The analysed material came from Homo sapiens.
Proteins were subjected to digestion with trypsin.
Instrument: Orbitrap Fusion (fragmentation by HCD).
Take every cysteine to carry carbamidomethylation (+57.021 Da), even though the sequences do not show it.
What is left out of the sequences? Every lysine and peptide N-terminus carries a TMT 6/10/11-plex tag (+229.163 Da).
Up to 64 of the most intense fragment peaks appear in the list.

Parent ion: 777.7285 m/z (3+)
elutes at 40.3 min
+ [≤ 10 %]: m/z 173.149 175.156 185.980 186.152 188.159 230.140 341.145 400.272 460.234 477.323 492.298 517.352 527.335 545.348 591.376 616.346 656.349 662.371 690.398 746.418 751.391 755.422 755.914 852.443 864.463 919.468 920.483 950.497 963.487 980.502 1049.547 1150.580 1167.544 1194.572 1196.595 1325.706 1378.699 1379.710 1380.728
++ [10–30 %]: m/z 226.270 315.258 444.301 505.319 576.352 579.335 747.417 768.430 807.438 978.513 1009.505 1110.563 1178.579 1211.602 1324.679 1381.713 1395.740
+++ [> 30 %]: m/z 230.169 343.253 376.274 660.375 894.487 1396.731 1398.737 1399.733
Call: YVSPQDVTTMQTCNTK [highly likely]
Molecular formula: C93[13C]8H165N23[15N]2O33S2 | Calculated mass: 2330.1652 Da | Error: -0.7 ppm | Intensity explained: 22% | Cleavages seen: 8 of 15 | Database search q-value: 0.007 | Protein's organism: Homo sapiens | Neutral mass: 2330.164 Da
Fragment annotation: intact tag at 230.169 | y1 at 376.274 | y2 at 477.323 | b2 at 492.298 | b3 at 579.335 | y4 at 751.391 | y5 at 852.443 | b6 at 919.468 | y6-17 at 963.487 | y6 at 980.502 | y8-18 at 1194.572